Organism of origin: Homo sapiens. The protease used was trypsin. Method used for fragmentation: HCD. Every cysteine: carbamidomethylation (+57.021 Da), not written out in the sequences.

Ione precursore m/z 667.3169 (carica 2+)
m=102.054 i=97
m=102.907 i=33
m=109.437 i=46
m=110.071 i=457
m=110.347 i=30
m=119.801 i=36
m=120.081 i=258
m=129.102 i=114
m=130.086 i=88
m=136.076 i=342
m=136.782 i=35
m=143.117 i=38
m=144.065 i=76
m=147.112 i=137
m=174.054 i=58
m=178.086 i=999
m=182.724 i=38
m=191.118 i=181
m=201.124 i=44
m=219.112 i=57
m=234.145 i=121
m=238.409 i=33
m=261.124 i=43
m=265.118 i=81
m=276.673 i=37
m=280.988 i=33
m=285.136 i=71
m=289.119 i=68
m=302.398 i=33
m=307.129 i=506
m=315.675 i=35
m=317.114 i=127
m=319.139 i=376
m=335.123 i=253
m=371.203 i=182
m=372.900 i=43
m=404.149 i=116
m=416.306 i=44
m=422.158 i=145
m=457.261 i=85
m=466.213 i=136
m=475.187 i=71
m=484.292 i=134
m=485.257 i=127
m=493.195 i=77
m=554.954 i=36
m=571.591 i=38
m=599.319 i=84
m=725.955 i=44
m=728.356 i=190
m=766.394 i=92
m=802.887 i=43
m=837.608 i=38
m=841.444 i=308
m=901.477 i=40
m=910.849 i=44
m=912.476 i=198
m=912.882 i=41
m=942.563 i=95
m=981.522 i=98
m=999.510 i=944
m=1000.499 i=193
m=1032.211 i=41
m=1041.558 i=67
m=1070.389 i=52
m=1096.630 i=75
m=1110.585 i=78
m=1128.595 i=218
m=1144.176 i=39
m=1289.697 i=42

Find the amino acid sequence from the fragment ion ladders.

With m/z 667.3169 and charge 2+, the precursor has a neutral mass of 1332.619 Da.

y-ion series, C-terminus onward, starting at 19.018 (water plus a proton):
y1 147.112: +128.094 = K
y2 234.145: +87.033 = S
y3 371.203: +137.058 = H
y4 484.292: +113.089 = L/I
y5 599.319: +115.027 = D
y6 728.356: +129.037 = E
y7 841.444: +113.088 = L/I
y8 912.476: +71.032 = A
y9 999.510: +87.034 = S
Gap from the last y ion to MH+: 334.12 = residues left unassigned

b ladder as read from the N-terminus, with a proton (1.007) as the base:
b(n) 335.123: +334.116 = residues left unassigned
b(n) 422.158: +87.035 = S
b(n) 493.195: +71.037 = A

Result: [334.116]SALEDLHSK, incomplete where a mass is shown. L is written for L/I.

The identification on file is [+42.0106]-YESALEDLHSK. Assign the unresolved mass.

The gap of 334.116 is [+42.0106]-YE, calculated 334.116.
Calculated mass 1332.620 Da; observed 1332.619 Da.

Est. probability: 99%
Assignments: y1 = 147.112; y2 = 234.145; y3 = 371.203; y4 = 484.292; y5 = 599.319; y6 = 728.356; y7 = 841.444; y8 = 912.476; y9 = 999.510; b2 = 335.123; b3 = 422.158; b4 = 493.195; y1-H2O = 129.102; y1-NH3 = 130.086; b2-H2O = 317.114; b3-H2O = 404.149; b4-H2O = 475.187; a1 = 178.086; a2 = 307.129; immonium E = 102.054; immonium H = 110.071; immonium Y = 136.076